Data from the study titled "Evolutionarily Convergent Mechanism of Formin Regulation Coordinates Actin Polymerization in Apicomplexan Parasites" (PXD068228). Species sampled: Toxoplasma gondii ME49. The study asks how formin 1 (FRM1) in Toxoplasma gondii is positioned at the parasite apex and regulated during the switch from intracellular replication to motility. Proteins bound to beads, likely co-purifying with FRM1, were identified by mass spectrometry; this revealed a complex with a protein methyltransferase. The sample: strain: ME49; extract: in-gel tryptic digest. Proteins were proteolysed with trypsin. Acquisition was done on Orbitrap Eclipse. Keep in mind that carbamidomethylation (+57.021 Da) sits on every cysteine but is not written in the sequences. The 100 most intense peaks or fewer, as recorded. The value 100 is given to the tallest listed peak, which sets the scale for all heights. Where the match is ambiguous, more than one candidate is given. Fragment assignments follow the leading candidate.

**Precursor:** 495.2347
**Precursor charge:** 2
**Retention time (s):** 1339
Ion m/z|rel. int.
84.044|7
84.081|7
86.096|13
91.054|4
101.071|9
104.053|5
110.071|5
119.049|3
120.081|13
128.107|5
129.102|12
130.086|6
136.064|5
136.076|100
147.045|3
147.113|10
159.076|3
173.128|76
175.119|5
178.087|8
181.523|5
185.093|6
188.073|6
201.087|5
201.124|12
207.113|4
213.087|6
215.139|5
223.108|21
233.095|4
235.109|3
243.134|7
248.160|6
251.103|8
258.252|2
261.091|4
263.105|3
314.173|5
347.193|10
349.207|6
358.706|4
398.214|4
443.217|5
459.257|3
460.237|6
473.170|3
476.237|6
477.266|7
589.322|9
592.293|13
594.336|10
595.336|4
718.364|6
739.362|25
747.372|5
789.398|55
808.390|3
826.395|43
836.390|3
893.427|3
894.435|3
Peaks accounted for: 147.113 is y1 +K, 248.160 is y2 +T, 349.207 is y3 +T, 477.266 is y4 +Q, 592.293 is y5 +D, 739.362 is y6 +F, 826.395 is y7 +S, 251.103 is b2 +YS, 129.102 is y1-H2O, 130.086 is y1-NH3, 459.257 is y4-H2O, 460.237 is y4-NH3, 808.390 is y7-H2O, 233.095 is b2-H2O, 223.108 is a2, 207.113 is int(SF-CO), 235.109 is int(SF), 263.105 is int(FD), 84.044 is immonium Q-NH3, 84.081 is immonium K-NH3, 101.071 is immonium Q, 120.081 is immonium F, 136.076 is immonium Y
Candidate: YSFDQTTK 0.99
Error: +4.7 ppm | Share of listed intensity explained: 49% | Cleavages seen: 7 of 7 | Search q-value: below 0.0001 | Neutral mass: 988.455 Da